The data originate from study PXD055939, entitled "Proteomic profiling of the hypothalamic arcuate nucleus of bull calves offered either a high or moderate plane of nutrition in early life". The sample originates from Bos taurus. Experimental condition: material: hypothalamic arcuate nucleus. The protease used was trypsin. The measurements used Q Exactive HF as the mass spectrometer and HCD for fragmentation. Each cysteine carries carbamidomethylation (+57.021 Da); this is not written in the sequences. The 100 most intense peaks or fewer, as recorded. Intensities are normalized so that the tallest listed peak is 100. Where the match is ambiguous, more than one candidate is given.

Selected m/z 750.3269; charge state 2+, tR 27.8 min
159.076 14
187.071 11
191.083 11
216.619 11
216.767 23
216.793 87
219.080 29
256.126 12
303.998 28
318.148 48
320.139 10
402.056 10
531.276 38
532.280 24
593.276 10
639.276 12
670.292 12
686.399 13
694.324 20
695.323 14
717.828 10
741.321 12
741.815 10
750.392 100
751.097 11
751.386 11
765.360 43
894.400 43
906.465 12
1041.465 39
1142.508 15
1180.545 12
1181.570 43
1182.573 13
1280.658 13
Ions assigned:
593.276	y5
694.324	y6
765.360	y7
894.400	y8
1041.465	y9
1142.508	y10
187.071	b2
159.076	a2
741.321	precursor-H2O++
695.323	y6 13C
Candidate: GEGNTFEATSEETK - confident, 99%
Molecular formula: C61H94N16O28
Share of listed intensity explained: 27%
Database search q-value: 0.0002
Measured neutral mass: 1498.639 Da
Order taken from the database: G1-E2, G3-N4, S10-K14